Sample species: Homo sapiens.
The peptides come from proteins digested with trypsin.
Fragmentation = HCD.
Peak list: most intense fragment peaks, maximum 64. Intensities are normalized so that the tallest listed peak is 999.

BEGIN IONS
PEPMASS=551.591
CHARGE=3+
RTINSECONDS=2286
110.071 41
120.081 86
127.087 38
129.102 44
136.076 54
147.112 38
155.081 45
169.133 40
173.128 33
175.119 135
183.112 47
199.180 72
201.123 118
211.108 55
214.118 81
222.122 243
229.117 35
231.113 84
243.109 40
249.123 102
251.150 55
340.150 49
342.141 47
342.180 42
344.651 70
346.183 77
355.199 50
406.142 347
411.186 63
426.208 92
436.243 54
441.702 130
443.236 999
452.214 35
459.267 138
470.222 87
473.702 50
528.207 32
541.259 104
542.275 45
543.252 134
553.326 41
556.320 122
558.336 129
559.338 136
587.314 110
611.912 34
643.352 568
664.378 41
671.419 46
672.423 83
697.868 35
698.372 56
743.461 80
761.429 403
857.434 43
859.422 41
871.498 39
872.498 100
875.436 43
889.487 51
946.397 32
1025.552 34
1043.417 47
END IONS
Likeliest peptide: EFM[+15.9949]ADGETISLPGNR [probable, 90%]
Theoretical neutral mass: 1651.7512 Da
Explained intensity: 48%
Bonds covered: 5 of 14
Source protein: Arf-GAP with dual PH domain-containing protein 2 (ADAP2, Q9NPF8)
Protein positions: 121-135
Protein's organism: Homo sapiens
Residues the ladder does not order: E1-I9, G13-N14
Fragment assignments: 120.08: imm F; 127.09: int. PG-CO; 155.08: int. PG; 173.13: int. IS-CO; 175.12: y1; 183.11: int. IS-H2O; 201.12: int. IS; 222.12: y4 2+; 249.12: a2; 346.18: y3; 355.20: int. SLPG; 406.14: b3-H2O; 426.21: y4-NH3; 443.24: y4; 556.32: y5; 643.35: y6